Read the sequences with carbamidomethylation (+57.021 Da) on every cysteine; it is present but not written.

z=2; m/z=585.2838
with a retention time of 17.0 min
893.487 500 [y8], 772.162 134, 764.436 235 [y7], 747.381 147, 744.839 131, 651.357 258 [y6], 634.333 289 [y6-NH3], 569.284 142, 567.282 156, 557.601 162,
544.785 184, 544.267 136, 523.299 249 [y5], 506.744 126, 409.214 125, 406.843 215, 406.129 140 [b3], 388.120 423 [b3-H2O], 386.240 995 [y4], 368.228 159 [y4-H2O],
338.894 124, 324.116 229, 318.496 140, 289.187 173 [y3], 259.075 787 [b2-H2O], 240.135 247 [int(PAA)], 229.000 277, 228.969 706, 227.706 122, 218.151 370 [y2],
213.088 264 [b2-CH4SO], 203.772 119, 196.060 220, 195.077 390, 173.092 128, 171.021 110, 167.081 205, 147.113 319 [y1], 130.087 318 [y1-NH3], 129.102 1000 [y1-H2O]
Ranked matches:
1) EM[+15.9949]EIQHPAAK | almost certain, 99%
Formula: C49H80N14O17S | Bonds covered: 8 of 9 | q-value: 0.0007 | Observed mass: 1168.553 Da | Order taken from the database: E1-M2

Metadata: Sample details: organism: Metallosphaera javensis; material: whole cells; treatment: none (host monoculture). Digestion protease: trypsin. The peptide ions were fragmented by HCD; the mass spectrometer was Orbitrap Exploris 480.